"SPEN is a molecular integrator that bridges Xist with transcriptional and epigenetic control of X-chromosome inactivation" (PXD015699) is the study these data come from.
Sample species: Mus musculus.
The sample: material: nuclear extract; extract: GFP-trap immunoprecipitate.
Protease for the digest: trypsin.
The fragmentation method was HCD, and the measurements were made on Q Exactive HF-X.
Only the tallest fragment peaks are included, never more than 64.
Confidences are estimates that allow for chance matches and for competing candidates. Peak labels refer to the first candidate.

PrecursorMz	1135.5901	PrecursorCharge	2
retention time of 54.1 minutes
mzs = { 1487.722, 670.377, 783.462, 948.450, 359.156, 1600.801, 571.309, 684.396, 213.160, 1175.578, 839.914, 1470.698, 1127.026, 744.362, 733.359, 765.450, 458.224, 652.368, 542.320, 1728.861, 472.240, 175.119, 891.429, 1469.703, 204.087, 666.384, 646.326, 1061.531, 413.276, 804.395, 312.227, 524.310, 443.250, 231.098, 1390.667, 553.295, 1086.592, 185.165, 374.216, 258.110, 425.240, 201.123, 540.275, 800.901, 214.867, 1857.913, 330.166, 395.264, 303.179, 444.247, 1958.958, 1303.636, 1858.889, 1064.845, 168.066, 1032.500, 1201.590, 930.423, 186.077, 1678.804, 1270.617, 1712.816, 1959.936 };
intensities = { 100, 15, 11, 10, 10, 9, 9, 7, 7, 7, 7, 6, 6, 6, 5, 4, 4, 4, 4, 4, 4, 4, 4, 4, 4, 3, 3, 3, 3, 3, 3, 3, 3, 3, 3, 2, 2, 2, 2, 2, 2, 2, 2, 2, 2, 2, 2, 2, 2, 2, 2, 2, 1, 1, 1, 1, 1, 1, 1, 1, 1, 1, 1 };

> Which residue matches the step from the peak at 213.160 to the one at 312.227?
Measured gap 99.067 versus residue mass 99.068: a match to valine (V).

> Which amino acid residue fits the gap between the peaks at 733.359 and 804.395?
A difference of 71.036 is observed; it matches alanine (A), residue mass 71.037.

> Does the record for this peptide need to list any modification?
The answer is no.

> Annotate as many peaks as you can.
1487.722 y(15)
670.377 b(6)
783.462 b(7)
948.450 y(10)
359.156 internal-TEQ
1600.801 y(16)
213.160 b(2)
1175.578 y(12)
1470.698 y(15)-NH3
744.362 y(15)^2
733.359 y(7)
765.450 b(7)-H2O
458.224 internal-VTEQ
652.368 b(6)-H2O
542.320 b(5)
1728.861 y(17)
472.240 internal-TEQI
175.119 y(1)
891.429 y(9)
1469.703 y(15)-H2O
646.326 y(6)
1061.531 y(11)
413.276 b(4)
804.395 y(8)
312.227 b(3)
524.310 b(5)-H2O
443.250 internal-LVTE
231.098 internal-TE
1390.667 y(14)
185.165 a(2)
374.216 y(3)
258.110 internal-EQ
201.123 internal-VT
540.275 internal-PSQNL
800.901 y(16)^2
1857.913 y(18)
330.166 internal-VTE
395.264 b(4)-H2O
303.179 y(2)
1958.958 y(19)
1303.636 y(13)

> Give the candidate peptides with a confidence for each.
VLVTEQIPSQNLGSASSGQAQR [0.99]

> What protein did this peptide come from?
Aurora kinase A (Aurka, P97477), residues 24 to 45.

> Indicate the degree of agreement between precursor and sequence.
Compared with the calculated m/z (1135.5904), the error amounts to -0.3 ppm.

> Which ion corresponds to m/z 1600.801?
It is y(16) at m/z 1600.801: the last 16 residues (IPSQNLGSASSGQAQR), charge 1+.

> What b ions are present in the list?
b2, b3, b4, b5, b6 and b7.